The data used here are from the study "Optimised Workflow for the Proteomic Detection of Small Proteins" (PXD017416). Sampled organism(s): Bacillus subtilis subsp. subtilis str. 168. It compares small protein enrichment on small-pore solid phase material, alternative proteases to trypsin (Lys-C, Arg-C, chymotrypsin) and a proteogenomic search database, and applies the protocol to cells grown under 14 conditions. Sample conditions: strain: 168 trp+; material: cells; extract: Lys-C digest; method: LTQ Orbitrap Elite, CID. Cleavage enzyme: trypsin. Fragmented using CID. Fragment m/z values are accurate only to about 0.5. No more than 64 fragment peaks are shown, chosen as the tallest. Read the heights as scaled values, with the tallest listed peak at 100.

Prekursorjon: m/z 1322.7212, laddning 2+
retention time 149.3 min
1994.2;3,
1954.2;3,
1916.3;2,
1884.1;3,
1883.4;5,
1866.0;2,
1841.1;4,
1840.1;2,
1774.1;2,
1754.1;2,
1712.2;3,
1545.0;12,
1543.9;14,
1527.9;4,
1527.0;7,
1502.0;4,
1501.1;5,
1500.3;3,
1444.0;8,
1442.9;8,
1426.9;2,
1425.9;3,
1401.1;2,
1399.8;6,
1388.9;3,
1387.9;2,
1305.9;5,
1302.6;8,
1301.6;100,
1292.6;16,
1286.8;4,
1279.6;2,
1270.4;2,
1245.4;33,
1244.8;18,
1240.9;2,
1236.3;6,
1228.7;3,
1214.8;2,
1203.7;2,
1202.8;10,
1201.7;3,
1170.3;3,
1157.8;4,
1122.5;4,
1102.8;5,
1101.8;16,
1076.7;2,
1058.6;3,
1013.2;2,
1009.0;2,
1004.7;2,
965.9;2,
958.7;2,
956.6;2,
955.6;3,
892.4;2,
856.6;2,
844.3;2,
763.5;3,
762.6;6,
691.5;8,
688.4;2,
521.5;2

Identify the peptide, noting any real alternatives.
(carb)-LPLYGQELTRDITPIEAGIGFAVK (strong)

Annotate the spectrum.
- 521.5: y5
- 691.5: y7
- 762.6: y8
- 763.5: y8 isotope
- 1004.7: y10
- 1058.6: b9
- 1101.8: y11
- 1102.8: y11 isotope
- 1202.8: y12
- 1203.7: y12 isotope
- 1214.8: b10
- 1244.8: y23 2+
- 1425.9: b12-NH3
- 1426.9: b12-NH3 isotope
- 1442.9: b12
- 1444.0: b12 isotope
- 1527.0: b13-NH3
- 1527.9: b13-NH3 isotope
- 1543.9: b13
- 1545.0: b13 isotope
- 1754.1: b15
- 1866.0: b16-NH3
- 1954.2: b17
- 1994.2: b18-NH3

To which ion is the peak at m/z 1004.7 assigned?
The annotation at m/z 1004.7 is y10, which stands for the last 10 residues (IEAGIGFAVK), charge 1+.

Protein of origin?
Aminomethyltransferase (gcvT, P54378), residues 237 to 260.

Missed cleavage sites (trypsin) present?
n = 1; after R10.